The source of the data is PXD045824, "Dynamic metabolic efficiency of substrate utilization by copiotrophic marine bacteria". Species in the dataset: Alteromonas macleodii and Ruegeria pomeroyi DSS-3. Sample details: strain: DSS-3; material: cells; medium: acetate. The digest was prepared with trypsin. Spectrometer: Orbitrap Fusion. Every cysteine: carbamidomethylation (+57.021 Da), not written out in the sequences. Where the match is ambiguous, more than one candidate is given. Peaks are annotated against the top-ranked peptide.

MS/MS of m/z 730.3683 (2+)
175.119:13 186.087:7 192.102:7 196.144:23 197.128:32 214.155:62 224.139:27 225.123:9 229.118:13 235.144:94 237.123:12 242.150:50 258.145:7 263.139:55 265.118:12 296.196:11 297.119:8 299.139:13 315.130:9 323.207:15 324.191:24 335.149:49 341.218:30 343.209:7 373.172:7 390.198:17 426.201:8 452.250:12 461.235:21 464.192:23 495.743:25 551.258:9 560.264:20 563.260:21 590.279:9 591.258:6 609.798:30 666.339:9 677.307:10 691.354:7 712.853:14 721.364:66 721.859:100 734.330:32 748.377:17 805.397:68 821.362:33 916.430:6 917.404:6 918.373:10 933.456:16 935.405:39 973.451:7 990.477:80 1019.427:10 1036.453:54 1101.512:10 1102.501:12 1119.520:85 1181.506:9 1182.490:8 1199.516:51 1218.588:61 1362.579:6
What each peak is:
175.119  y1
335.149  y2
464.192  y3
563.260  y4
691.354  y5
748.377  y6
805.397  y7
933.456  y8
990.477  y9
495.743  y9(2+)
1119.520  y10
560.264  y10(2+)
1218.588  y11
609.798  y11(2+)
666.339  y12(2+)
242.150  b2
341.218  b3
916.430  y8-NH3
973.451  y9-NH3
1101.512  y10-H2O
1102.501  y10-NH3
551.258  y10-H2O(2+)
224.139  b2-H2O
225.123  b2-NH3
323.207  b3-H2O
324.191  b3-NH3
452.250  b4-H2O
214.155  a2
721.364  p-H2O(2+)
721.859  p-NH3(2+)
186.087  int(GQ)
229.118  int(VE)
297.119  int(EGQ-H2O)
315.130  int(EGQ)
Possible sequences:
* QLVEGQGGKVECR 99%
Molecular formula: C59H102N20O21S; Share of listed intensity explained: 62%; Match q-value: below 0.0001; Protein match: NADH-quinone oxidoreductase (nuoG, Q5LPS5); Protein positions: 334-346; Order taken from the database: none
Likely interfering peptide: VYYTNSGSEANEK (2+), giving b2 263.139, y3 390.198, b3 426.201, y4 461.235, y5 590.279, y6 677.307, y7 734.330, y8 821.362, y9 935.405, y10 1036.453, y11 1199.516, y12 1362.579